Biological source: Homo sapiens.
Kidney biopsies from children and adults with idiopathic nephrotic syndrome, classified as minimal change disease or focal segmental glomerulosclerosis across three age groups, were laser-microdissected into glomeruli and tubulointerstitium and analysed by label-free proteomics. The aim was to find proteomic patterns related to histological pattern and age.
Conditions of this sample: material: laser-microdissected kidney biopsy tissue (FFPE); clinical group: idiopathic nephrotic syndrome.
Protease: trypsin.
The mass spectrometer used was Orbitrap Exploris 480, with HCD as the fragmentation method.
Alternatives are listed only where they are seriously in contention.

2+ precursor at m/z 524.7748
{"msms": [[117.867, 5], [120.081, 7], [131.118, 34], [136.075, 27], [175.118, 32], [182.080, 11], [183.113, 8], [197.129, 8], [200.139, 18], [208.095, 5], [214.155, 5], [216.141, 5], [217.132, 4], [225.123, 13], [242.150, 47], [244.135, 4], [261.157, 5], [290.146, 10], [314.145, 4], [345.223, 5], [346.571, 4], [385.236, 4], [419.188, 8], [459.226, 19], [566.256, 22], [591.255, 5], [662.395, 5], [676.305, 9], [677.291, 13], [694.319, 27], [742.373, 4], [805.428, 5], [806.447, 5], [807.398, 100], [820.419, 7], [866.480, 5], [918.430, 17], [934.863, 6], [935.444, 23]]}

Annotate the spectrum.
y1 175.118
y2 290.146
y3 419.188
y4 566.256
y5 694.319
y6 807.398
b2 242.150
y5-H2O 676.305
y5-NH3 677.291
y7-NH3 918.430
y7-H2O^2 459.226
b2-NH3 225.123
b6-NH3 742.373
a2 214.155
F immonium 120.081

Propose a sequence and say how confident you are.
IQLQFEDR
Estimated confidence: very strong

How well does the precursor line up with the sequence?
We calculate m/z 524.7747, so the error is +0.1 ppm.

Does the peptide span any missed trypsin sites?
It has none.

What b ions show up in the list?
b2.

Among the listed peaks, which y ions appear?
y1, y2, y3, y4, y5 and y6.